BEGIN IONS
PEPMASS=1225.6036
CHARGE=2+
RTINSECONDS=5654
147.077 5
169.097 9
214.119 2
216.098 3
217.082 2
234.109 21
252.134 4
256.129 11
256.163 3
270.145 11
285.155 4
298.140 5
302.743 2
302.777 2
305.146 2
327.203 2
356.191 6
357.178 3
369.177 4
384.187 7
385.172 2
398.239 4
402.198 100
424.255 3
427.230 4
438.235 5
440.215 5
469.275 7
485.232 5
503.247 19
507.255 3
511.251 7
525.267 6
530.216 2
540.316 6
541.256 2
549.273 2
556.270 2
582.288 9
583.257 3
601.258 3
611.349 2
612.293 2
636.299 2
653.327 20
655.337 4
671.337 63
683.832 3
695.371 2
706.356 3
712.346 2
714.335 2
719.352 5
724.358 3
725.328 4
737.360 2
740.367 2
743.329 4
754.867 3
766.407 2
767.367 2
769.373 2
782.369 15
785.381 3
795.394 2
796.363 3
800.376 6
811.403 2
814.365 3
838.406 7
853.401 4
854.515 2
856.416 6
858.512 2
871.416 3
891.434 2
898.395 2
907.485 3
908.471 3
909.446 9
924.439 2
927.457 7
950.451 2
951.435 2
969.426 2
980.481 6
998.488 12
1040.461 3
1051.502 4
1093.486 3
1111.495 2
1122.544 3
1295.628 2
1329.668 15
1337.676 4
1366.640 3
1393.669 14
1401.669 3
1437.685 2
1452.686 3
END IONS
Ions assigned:
| m/z | ion |
|---|---|
| 147.077 | y1 +Q |
| 234.109 | y2 +S |
| 305.146 | y3 +A |
| 402.198 | y4 +P |
| 503.247 | y5 +T |
| 671.337 | y7 +PA |
| 800.376 | y8 +E |
| 871.416 | y9 +A |
| 1452.686 | y16 |
| 256.163 | b3 +LAA |
| 327.203 | b4 +A |
| 398.239 | b5 +A |
| 469.275 | b6 +A |
| 540.316 | b7 +A |
| 655.337 | b8 +D |
| 769.373 | b10 +GG |
| 856.416 | b11 +S |
| 927.457 | b12 +A |
| 998.488 | b13 +A |
| 1295.628 | b16 +PEA |
| 1366.640 | b17 +A |
| 1437.685 | b18 +A |
| 216.098 | y2-H2O |
| 217.082 | y2-NH3 |
| 384.187 | y4-H2O |
| 385.172 | y4-NH3 |
| 485.232 | y5-H2O |
| 556.270 | y6-H2O |
| 653.327 | y7-H2O |
| 782.369 | y8-H2O |
| 853.401 | y9-H2O |
| 924.439 | y10-H2O |
| 838.406 | b11-H2O |
| 909.446 | b12-H2O |
| 980.481 | b13-H2O |
| 169.097 | internal-AP |
| 214.119 | internal-AAA |
| 252.134 | internal-PAT-H2O |
| 256.129 | internal-PAS |
| 270.145 | internal-PAT |
| 285.155 | internal-AAAA |
| 298.140 | internal-APE |
| 357.178 | internal-TPAS |
| 369.177 | internal-AAPE |
| 438.235 | internal-PATPA |
| 440.215 | internal-PEAAA |
| 511.251 | internal-PEAAAA |
| 525.267 | internal-PATPAS |
ID: LAAAAAADGGSAAPEAAAAAAEPATPASQ
P(correct): 99%
Alternative assignments: none close
Modified residues: none; Elemental formula: C102H164N30O40; Error: +8.4 ppm; Backbone bonds with an ion: 21 of 28; From protein: Aminoacyl-transfer RNA synthetases class-II family profile domain-containing protein (CHLRE_02g142352v5, A0A2K3E417); Residues: 884-912; Protein's organism: Chlamydomonas reinhardtii; Precursor neutral mass: 2449.193 Da; Residues whose order the peaks leave open: L1-A3, P14-A16, P23-A24

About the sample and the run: Sample species: Chlamydomonas reinhardtii. Conditions of this sample: material: cells; extract: N-terminal peptides enriched by strong cation exchange; mix: wild type (light label) and metacaspase mutant (heavy label). Cleavage enzyme: trypsin. Spectra were recorded on Q Exactive HF using HCD fragmentation.